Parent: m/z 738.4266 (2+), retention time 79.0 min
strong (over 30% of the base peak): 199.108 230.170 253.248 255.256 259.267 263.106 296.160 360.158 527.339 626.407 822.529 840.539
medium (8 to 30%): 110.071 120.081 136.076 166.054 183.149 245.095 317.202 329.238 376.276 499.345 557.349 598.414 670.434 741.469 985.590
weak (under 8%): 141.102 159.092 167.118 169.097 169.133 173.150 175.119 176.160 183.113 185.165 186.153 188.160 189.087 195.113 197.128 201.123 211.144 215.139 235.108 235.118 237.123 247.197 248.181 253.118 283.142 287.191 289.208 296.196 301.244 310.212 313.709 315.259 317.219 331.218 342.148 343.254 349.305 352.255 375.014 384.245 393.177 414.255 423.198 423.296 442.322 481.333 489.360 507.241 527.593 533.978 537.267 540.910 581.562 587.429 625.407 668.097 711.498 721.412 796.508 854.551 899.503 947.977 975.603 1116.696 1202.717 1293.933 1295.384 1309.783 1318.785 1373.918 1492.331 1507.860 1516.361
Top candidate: (tmt)-SPIVITYLPPM(ox)
Conf.: firm, 99%
Other possibilities: none found
Modified residues: a TMT 6/10/11-plex tag on the N-terminus and oxidation on M11
Precursor mass error: +5.3 ppm
Matched intensity: 65%
Observed mass: 1474.839 Da
Residues whose order the peaks leave open: I5-T6, Y7-L8
Interpreted peaks:
ion	m/z
y1	166.054
y2	263.106
y3	360.158
b1	317.202
b2	414.255
b3	527.339
b4	626.407
b6	840.539
b8	1116.696
y2-CH4SO	199.108
y2-H2O	245.095
y3-CH4SO	296.160
y3-H2O	342.148
b6-H2O	822.529
b7-H2O	985.590
a1	289.208
a3	499.345
a4	598.414
int(PP-CO)	167.118
int(PI-CO)	183.149
int(PP)	195.113
int(IT-H2O)	197.128
int(PI)	211.144
int(IT)	215.139
int(PIV)	310.212
int(PIVI)	423.296
imm(Y)	136.076
tag ion	230.170

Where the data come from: The sample originates from Lathyrus oleraceus subsp. oleraceus. Experimental condition: material: seed protein isolate. The digestion used trypsin. Measured on Q Exactive.